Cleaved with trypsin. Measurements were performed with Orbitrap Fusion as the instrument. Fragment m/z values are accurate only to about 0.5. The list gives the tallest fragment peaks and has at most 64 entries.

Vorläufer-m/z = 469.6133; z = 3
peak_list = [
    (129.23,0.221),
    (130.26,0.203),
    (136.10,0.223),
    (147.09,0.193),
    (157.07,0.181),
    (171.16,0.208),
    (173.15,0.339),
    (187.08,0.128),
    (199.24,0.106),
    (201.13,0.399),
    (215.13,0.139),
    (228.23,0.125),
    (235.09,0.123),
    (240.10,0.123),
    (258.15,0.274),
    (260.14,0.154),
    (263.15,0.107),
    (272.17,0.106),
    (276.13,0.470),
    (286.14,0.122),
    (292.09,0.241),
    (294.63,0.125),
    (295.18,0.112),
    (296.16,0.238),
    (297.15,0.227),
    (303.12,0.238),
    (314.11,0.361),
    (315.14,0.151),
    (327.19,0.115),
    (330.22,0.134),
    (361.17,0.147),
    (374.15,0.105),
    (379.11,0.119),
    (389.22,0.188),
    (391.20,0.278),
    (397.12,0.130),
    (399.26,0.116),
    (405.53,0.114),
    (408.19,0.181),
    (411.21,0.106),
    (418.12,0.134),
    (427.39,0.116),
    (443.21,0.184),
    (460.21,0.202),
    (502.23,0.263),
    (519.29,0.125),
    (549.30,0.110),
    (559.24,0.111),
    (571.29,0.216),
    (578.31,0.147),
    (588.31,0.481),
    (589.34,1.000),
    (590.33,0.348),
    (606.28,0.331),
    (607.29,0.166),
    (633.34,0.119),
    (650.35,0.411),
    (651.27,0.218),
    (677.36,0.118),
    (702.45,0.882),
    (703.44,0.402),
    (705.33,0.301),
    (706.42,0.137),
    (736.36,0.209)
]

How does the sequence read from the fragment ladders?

Precursor at m/z 469.6133 and 3+, hence neutral mass 1405.818 Da.

y ladder, starting at 19.018 for water plus a proton, read from the C-terminus:
y1 147.09: +128.07 = K/Q
y2 276.13: +129.04 = E
y3 389.22: +113.09 = L/I
y5 589.34: +200.12 = a gap, perhaps A + E, or L/I + S, or T + V
y6 702.45: +113.11 = L/I
How far from the last y ion to MH+? 704.38 = an unassigned stretch

In the b series, reading runs from the N-terminus and begins at a proton (1.007):
b2 228.23: +227.22 = a gap, perhaps A + R, or K/Q + V, or L/I + N
b3 391.20: +162.97 = Y
b4 519.29: +128.09 = K/Q
b5 606.28: +86.99 = S
b6 705.33: +99.05 = V

Sequence with mass gaps: {227.22}Y(K/Q)SVL{200.12}LE(K/Q). Each L may be isoleucine.

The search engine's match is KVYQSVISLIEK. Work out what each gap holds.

Gap 227.22 -> KV (227.163)
Gap 200.12 -> SL (200.116)
The whole peptide comes to 1405.818 Da, against 1405.818 measured.

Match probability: 0.99
Ions assigned: 147.09 is y1 +K, 276.13 is y2 +E, 389.22 is y3 +I, 589.34 is y5 +SL, 702.45 is y6 +I, 228.23 is b2 +KV, 391.20 is b3 +Y, 519.29 is b4 +Q, 260.14 is b4^2+, 606.28 is b5 +S, 705.33 is b6 +V, 258.15 is y2-H2O, 571.29 is y5-H2O, 374.15 is b3-NH3, 588.31 is b5-H2O, 578.31 is a5, 502.23 is y4 or b4-NH3, 136.10 is immonium Y, 607.29 is b5 isotope, 703.44 is y6 isotope, 706.42 is b6 isotope